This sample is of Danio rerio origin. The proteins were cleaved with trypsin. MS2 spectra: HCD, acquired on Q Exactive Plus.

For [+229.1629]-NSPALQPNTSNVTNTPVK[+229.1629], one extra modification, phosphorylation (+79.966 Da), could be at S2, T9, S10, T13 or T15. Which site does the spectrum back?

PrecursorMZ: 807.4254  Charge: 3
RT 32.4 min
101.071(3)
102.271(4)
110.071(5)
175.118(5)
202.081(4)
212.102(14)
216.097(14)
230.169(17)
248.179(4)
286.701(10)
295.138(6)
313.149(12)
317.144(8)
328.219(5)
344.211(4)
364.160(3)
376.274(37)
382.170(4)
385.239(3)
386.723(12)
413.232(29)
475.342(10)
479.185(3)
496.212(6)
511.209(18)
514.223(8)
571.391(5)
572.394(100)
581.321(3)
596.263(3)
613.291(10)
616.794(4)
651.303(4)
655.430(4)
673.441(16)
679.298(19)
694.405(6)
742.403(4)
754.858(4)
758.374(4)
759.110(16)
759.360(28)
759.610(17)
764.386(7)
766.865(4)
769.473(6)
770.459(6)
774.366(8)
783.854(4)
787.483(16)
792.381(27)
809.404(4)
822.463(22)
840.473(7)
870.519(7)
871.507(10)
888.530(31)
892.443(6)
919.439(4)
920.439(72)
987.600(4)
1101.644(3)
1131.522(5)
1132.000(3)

Modification site S2, peptide [+229.1629]-NS[+79.9663]PALQPNTSNVTNTPVK[+229.1629]. The ion evidence from b_4 at 679.298, b_5 at 792.381 and b_6 at 920.439 matches a modified S2 and not a modification on T9. What is seen for b_4 at 679.298, b_5 at 792.381 and b_6 at 920.439 fits S2 and does not fit S10. When tested against b_5 at 792.381, y_6 at 888.530 and b_6 at 920.439, the placement at S2 holds and the placement at T13 does not.

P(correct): 99%
Ion assignments:
376.274,y_1 +K[+229.1629]
475.342,y_2 +V
572.394,y_3 +P
286.701,y_3++
673.441,y_4 +T
787.483,y_5 +N
888.530,y_6 +T
987.600,y_7 +V
1101.644,y_8 +N
344.211,b_1 +[+229.1629]-N
511.209,b_2 +S[+79.9663]
679.298,b_4 +PA
792.381,b_5 +L
920.439,b_6 +Q
655.430,y_4-H2O
328.219,y_4-H2O++
769.473,y_5-H2O
770.459,y_5-NH3
385.239,y_5-H2O++
870.519,y_6-H2O
871.507,y_6-NH3
742.403,y_12-NH3++
413.232,b_2-H3PO4
581.321,b_4-H3PO4
694.405,b_5-H3PO4
774.366,b_5-H2O
822.463,b_6-H3PO4
651.303,a_4
764.386,a_5
892.443,a_6
202.081,int(SN)
212.102,int(PN)
216.097,int(NT)
295.138,int(PNT-H2O)
313.149,int(PNT)
317.144,int(TNT)
514.223,int(PNTSN)
613.291,int(PNTSNV)
101.071,imm Q
230.169,cleaved tag